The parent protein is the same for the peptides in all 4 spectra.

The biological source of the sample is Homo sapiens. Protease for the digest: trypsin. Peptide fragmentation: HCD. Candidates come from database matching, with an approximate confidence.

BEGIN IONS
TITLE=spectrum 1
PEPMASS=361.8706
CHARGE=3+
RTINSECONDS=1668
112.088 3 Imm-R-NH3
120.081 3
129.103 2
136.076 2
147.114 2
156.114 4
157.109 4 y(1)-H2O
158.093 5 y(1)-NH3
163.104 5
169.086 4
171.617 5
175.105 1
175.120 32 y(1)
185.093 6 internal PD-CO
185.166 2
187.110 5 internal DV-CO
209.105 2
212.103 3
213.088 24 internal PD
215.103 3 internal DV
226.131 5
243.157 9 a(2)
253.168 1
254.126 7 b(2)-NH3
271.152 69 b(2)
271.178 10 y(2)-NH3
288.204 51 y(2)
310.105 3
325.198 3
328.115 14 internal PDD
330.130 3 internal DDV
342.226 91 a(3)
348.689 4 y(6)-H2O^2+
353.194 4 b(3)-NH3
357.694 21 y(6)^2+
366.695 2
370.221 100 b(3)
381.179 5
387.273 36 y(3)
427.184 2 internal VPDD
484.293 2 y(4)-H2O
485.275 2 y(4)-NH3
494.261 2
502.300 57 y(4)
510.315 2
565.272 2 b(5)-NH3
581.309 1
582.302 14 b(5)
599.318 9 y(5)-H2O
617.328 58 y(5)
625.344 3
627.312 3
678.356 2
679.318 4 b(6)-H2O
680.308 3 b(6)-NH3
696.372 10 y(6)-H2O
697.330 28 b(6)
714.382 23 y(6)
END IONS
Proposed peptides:
* RNVPDDVLR | 99%

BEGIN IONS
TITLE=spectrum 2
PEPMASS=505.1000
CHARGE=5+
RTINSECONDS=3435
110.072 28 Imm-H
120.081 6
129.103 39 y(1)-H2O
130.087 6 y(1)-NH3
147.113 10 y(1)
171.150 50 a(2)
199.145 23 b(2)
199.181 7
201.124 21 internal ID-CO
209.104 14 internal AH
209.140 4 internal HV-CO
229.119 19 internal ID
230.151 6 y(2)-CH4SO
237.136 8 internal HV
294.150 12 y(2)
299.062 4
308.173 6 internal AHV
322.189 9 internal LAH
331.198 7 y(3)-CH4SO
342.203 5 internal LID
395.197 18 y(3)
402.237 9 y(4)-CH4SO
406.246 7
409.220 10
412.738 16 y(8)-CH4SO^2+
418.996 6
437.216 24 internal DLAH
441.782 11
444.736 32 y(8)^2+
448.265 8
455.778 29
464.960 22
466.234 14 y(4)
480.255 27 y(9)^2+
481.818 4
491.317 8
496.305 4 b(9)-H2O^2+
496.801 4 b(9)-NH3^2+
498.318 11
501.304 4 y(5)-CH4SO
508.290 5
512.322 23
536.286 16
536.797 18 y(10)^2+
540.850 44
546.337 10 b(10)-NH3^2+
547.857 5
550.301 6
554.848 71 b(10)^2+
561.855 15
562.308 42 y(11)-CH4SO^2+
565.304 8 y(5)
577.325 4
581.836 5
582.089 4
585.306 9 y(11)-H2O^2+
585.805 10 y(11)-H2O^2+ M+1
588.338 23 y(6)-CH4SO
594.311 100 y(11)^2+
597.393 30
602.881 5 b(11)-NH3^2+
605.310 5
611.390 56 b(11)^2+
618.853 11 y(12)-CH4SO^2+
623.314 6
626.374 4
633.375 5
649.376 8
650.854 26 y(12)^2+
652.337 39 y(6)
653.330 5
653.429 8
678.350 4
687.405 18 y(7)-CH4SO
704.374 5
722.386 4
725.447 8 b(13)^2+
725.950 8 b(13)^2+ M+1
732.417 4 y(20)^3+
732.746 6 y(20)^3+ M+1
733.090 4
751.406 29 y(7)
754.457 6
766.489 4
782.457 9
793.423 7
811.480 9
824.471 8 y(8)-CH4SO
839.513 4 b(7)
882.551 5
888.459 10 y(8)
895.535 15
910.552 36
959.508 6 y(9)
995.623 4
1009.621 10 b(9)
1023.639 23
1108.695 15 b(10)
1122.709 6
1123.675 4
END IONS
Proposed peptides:
* VVKELNRLGVLIDLAHVSVATM[Oxidation]K | 99%

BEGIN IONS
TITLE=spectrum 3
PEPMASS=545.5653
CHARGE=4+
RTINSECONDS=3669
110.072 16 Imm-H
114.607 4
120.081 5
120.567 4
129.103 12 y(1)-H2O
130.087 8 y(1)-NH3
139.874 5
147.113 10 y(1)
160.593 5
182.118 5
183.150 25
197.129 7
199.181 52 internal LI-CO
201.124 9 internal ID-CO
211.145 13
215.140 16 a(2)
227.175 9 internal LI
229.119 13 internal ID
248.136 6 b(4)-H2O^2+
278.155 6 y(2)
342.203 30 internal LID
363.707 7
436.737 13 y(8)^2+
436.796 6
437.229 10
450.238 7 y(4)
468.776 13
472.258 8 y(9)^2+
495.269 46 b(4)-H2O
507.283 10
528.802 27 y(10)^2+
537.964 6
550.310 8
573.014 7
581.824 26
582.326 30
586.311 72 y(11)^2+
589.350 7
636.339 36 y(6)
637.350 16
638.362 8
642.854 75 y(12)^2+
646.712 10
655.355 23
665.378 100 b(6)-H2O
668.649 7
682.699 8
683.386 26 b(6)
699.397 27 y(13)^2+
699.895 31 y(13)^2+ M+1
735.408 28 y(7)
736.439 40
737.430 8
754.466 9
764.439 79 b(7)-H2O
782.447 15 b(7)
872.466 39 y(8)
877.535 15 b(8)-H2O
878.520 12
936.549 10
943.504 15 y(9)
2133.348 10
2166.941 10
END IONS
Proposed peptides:
* ELNRLGVLIDLAHVSVATMK | 99%

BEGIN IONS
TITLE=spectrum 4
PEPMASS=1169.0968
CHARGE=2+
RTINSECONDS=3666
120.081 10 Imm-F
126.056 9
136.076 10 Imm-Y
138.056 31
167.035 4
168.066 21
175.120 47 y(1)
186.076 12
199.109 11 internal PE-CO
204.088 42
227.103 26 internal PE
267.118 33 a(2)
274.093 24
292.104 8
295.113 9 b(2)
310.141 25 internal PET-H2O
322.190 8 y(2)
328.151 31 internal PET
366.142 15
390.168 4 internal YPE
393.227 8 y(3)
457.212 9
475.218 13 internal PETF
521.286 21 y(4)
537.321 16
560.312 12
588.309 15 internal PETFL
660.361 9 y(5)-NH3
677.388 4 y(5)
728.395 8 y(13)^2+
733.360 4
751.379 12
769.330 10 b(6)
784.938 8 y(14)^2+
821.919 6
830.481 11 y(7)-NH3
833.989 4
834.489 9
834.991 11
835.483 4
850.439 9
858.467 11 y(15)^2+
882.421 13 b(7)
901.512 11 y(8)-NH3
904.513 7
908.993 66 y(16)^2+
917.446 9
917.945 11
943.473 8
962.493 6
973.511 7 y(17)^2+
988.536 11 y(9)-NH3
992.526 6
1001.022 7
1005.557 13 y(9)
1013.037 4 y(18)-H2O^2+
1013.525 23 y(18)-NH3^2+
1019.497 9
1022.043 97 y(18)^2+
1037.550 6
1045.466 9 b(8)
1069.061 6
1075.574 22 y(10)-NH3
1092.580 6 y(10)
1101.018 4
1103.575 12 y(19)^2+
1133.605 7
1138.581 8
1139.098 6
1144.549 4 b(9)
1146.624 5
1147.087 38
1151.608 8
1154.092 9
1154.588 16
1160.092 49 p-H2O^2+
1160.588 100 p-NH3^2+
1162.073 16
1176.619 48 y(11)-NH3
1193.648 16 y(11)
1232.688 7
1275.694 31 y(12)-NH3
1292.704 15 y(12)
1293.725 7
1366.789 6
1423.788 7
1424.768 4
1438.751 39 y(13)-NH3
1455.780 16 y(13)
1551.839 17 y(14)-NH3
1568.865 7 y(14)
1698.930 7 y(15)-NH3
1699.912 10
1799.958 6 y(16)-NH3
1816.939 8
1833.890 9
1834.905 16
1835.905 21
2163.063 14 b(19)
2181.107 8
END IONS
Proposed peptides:
* MYPETFLYVTSSAGIRQAFR | 99%

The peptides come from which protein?
Dipeptidase 1 (DPEP1, P16444).

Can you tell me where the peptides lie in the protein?
MYPETFLYVTSSAGIRQAFR (111-130), VVKELNRLGVLIDLAHVSVATMK (199-221), ELNRLGVLIDLAHVSVATMK (202-221), RNVPDDVLR (246-254).

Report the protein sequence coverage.
Coverage by residue: 52 of 411 (13%).